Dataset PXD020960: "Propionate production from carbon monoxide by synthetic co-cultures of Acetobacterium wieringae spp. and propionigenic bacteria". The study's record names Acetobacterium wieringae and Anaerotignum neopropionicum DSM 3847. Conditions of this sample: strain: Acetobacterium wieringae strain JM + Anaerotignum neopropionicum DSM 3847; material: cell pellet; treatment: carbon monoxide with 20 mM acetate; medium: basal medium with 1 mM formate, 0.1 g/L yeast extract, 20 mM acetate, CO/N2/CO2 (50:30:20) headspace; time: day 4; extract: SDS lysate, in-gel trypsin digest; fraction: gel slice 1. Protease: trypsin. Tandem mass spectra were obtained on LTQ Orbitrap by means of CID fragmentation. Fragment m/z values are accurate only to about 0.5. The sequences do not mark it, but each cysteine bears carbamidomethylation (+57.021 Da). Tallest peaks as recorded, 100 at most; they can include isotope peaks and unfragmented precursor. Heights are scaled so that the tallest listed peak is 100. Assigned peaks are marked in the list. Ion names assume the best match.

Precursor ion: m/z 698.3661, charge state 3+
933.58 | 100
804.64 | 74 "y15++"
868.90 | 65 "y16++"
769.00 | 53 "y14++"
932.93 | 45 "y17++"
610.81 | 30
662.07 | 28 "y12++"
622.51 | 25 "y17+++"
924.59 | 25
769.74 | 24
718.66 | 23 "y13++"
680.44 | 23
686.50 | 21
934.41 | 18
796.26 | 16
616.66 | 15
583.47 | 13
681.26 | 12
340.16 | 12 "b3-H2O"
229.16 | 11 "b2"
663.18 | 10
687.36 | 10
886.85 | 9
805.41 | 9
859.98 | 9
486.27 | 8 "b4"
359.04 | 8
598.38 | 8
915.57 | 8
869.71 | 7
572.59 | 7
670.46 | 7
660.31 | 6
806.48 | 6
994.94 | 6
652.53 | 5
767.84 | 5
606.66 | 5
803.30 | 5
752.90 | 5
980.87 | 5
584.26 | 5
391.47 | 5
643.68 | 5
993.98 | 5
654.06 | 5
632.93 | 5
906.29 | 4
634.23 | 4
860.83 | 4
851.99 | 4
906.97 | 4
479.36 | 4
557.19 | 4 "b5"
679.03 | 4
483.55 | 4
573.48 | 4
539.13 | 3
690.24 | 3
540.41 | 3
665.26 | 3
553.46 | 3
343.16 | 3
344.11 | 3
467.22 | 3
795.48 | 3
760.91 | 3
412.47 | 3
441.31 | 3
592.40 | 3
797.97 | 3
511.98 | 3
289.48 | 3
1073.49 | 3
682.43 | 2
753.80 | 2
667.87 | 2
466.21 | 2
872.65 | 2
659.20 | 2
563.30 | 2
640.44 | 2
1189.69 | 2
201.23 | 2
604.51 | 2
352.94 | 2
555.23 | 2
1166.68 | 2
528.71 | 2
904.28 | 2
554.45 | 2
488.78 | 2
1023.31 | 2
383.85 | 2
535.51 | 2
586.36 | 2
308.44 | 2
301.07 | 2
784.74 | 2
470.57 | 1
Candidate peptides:
- DLEQATIDAITLFGDKNTK - 90%
Modified residues: none | Formula: C91H149N23O33 | Calculated monoisotopic mass: 2092.0688 Da | Backbone bonds with an ion: 6 of 18 | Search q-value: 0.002 | Species: Acetobacterium wieringae | Residues the ladder does not order: D1-L2, D8-K19